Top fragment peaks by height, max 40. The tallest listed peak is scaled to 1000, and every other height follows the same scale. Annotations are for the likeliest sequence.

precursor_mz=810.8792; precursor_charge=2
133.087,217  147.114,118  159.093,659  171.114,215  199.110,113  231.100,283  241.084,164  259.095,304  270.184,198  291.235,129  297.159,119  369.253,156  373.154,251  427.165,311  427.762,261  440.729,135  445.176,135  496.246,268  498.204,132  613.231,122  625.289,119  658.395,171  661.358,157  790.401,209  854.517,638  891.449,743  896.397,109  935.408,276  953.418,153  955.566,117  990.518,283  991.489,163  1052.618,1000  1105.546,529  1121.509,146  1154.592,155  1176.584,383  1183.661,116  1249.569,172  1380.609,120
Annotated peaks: 147.11 (y1 +K), 661.36 (y6), 790.40 (y7 +E), 891.45 (y8 +T), 990.52 (y9 +V), 1105.55 (y10 +D), 1176.58 (y11 +A), 259.10 (b2 +EE), 445.18 (b3 +W), 241.08 (b2-H2O), 427.17 (b3-H2O), 498.20 (b4-H2O), 613.23 (b5-H2O), 231.10 (a2), 373.15 (int. WAD), 159.09 (W immonium)
Best match: EEWADVTETNDALK
Confidence: 99%
Calculated monoisotopic mass: 1619.7315 Da
Error: +7.6 ppm
Share of listed intensity explained: 48%
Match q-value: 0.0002
Species: Saccharomyces cerevisiae
Precursor neutral mass: 1619.744 Da

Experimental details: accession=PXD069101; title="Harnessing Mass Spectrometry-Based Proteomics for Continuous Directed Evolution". The specimen is from Saccharomyces cerevisiae. Yeast OrthoRep populations carrying the Arabidopsis methionine synthases AtMS1 or AtMS2 were continuously evolved under rising selenomethionine in methionine-free medium. Label-free untargeted proteomics compared evolved with unevolved (starter) populations of each enzyme to assess target enzyme abundance and host methionine metabolic adaptation. Proteolytic enzyme: trypsin. These are HCD spectra.